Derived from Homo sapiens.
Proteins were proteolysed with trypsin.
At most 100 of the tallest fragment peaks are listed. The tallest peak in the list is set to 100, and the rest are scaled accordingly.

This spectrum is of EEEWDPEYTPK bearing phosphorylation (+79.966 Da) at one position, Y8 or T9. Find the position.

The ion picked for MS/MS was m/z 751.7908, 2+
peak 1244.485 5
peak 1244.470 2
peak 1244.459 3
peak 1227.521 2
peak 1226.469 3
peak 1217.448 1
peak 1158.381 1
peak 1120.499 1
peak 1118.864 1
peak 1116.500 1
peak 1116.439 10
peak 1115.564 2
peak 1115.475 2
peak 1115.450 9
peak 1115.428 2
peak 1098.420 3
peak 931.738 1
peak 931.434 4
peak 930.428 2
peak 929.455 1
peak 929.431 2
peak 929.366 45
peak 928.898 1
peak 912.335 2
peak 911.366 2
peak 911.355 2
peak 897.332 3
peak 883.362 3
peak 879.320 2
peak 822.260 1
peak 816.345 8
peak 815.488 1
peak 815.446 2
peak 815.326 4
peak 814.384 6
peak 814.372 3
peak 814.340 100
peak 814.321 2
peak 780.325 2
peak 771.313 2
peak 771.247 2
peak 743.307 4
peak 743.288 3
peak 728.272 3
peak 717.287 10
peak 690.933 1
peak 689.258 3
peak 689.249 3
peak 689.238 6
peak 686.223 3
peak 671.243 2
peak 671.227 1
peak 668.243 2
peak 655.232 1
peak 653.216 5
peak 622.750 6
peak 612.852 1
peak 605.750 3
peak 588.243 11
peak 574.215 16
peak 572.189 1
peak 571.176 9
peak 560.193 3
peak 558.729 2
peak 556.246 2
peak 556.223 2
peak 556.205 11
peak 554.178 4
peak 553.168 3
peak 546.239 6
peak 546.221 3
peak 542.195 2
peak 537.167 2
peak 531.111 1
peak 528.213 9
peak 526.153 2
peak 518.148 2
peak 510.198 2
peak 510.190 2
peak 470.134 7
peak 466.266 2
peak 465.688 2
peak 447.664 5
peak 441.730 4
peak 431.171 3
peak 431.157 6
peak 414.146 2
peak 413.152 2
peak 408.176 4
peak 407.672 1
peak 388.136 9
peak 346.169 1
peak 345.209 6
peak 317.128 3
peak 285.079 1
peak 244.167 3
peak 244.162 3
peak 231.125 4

The modified site is Y8, giving EEEWDPEY(+79.97)TPK. The signal assigned to y3 at 345.209 and b8 at 1158.381 is compatible with Y8 and not with T9.

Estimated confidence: 99%
Peak labels:
- 244.167: y2
- 345.209: y3
- 388.136: b3
- 407.672: y6++
- 431.157: EWD internal
- 470.134: PEY(+79.97) internal
- 528.213: EWDP internal
- 546.221: a4
- 556.205: b4-H2O
- 574.215: b4
- 588.243: y4
- 622.750: y9++
- 671.227: b5-H2O
- 689.238: b5
- 717.287: y5
- 743.288: parent-NH3++
- 814.340: y6
- 897.332: b7-H2O
- 911.355: y7-H2O
- 912.335: y7-NH3
- 929.366: y7
- 1098.420: y8-NH3
- 1115.450: y8
- 1158.381: b8
- 1226.469: y9-H2O
- 1244.485: y9